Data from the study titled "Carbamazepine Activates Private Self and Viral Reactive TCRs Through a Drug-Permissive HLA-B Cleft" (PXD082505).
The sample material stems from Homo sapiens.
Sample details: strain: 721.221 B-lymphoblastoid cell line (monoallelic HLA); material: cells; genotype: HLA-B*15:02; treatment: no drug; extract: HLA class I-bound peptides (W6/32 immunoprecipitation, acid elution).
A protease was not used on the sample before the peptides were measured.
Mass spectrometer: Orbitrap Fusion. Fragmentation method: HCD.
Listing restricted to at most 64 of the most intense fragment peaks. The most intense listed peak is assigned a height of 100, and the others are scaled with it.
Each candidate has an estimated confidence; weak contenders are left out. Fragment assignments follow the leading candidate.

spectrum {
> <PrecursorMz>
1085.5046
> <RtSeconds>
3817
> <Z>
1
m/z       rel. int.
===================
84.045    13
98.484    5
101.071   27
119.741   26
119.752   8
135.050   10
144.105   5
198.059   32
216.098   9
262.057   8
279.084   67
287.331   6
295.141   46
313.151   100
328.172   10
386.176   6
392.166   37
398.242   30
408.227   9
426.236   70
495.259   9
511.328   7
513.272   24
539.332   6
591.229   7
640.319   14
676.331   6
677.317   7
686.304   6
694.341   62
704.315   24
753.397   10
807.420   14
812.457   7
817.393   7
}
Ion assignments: 84.05 is imm(Q-NH3), 101.07 is imm(Q), 279.08 is b2, 295.14 is PSQ-H2O internal, 313.15 is PSQ internal, 392.17 is b3, 426.24 is IPSQ internal, 676.33 is y6-H2O, 677.32 is y6-NH3, 686.30 is b6-H2O, 694.34 is y6, 704.32 is b6, 753.40 is b7-CH4SO, 807.42 is y7, 817.39 is b7
Possible identities:
- MM(+15.99)IPSQISY - 0.70
- M(+15.99)MIPSQISY - 0.25
Same sequence; the site is what is uncertain.
Organism: Homo sapiens
Observed mass: 1084.497 Da